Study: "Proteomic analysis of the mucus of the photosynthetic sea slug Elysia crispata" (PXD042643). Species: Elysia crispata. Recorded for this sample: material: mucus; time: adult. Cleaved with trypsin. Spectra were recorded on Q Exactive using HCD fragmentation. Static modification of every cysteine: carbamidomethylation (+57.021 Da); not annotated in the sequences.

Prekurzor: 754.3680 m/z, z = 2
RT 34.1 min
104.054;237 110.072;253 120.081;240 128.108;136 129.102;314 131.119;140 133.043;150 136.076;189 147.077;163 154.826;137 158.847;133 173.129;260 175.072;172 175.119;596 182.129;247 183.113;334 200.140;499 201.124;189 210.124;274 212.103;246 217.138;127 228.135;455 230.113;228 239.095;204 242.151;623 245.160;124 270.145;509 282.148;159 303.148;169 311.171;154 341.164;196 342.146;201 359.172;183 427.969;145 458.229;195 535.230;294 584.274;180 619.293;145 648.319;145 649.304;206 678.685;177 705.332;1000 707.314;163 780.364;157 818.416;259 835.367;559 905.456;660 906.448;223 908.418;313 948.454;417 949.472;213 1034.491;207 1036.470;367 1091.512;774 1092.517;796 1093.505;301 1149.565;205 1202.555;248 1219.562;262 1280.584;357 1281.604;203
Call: QVMLQQFNSEQR (prob. 95%)
Modifications: none
Molecular formula: C63H102N20O21S
Calculated mass: 1506.7249 Da
Backbone bonds with an ion: 6 of 11
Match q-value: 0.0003
Measured neutral mass: 1506.721 Da
Stretches of unproven order: Q1-V2, F7-Q11
Peaks accounted for:
imm. M	104.054
imm. F	120.081
y1+	175.119
a2+	200.140
b2-H2O+	210.124
b2+	228.135
b3-H2O+	341.164
b3-NH3+	342.146
b3+	359.172
y6+	780.364
y7+	908.418
y8+	1036.470
y9+	1149.565
y10+	1280.584
Likely also present: SSIQGESLGLCAER, 2+, precursor 753.86. Ions: b2+ 175.072, y4+ 535.230, y6+ 705.332, y7+ 818.416, y9+ 1034.491, y10+ 1091.512